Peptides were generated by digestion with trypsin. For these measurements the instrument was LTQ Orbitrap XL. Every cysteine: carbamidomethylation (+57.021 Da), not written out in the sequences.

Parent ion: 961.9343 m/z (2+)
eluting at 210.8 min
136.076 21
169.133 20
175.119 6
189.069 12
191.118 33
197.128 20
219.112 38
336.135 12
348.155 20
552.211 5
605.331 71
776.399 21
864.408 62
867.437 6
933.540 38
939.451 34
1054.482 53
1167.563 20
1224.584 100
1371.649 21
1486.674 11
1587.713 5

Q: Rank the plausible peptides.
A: MGFTDFGLDYGNPDFVK
Est. probability: 0.99

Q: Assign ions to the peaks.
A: 605.331: y5+ | 776.399: y7+ | 939.451: y8+ | 1054.482: y9+ | 1167.563: y10+ | 1224.584: y11+ | 1371.649: y12+ | 1486.674: y13+ | 1587.713: y14+ | 189.069: b2+ | 336.135: b3+ | 552.211: b5+ | 136.076: imm. Y